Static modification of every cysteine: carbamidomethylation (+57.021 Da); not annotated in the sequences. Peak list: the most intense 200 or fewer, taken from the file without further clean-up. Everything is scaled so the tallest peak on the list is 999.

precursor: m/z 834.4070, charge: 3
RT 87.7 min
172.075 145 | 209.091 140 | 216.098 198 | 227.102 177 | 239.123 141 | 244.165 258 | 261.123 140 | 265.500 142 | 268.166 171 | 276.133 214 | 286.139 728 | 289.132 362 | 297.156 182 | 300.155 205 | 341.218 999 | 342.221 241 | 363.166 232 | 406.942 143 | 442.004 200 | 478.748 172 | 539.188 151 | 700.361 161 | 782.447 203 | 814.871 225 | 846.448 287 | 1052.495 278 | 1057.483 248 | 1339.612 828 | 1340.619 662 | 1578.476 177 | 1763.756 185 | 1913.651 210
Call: VGELSQFICKPEYSYGSAGSPPK (weak, 60%)
Annotation: y3 at 341.218, y13 at 1339.612, b3 at 286.139, y13 isotope at 1340.619, y2 at 244.165, y3 isotope at 342.221, int. SQF at 363.166, int. GEL at 300.155, int. GSA at 216.098, y8 at 700.361

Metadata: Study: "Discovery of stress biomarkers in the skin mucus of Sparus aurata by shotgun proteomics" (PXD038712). Sample species: Sparus aurata. Recorded for this sample: material: skin mucus; treatment: hypoxia. Proteolysis was carried out with trypsin. The instrument was Q Exactive.